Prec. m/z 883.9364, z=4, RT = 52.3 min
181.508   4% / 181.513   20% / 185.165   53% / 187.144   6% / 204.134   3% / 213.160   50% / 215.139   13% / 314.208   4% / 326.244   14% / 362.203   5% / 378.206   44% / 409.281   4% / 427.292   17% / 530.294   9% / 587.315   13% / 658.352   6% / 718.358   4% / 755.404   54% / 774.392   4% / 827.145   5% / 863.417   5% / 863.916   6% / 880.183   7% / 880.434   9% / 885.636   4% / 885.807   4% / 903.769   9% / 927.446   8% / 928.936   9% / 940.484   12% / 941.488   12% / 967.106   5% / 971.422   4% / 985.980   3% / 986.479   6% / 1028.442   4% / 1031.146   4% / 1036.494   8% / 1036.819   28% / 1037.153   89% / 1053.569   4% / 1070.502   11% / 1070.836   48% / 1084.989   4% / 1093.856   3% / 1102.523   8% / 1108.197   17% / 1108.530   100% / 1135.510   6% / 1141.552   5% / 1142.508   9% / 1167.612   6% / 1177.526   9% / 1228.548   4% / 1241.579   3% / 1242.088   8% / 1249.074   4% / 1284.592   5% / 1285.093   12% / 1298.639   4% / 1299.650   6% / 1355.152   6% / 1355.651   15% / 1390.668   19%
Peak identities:
mz,ion
185.165,a2
204.134,y2
213.160,b2
314.208,internal-VIT
326.244,b3
362.203,y4
378.206,y9^2+
409.281,b4-H2O
427.292,b4
530.294,y6
587.315,y7
658.352,y8
718.358,y16^2+
755.404,y9
940.484,y12
941.488,y12 isotope
1053.569,y13
1167.612,y14
Call: LVITPLTDRC[Carbamidomethyl]YMTLMSAMHMNLGGAPAGPAGTGK (confidence 90%)
PTMs: carbamidomethylation on C10 | Chemical formula: C151H250N42O45S5 | Mass error: -0.1 ppm | Share of listed intensity explained: 36% | Precursor neutral mass: 3531.716 Da

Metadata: Sample from Chlamydomonas reinhardtii. Peptides were generated by digestion with trypsin. Acquired on Orbitrap Eclipse.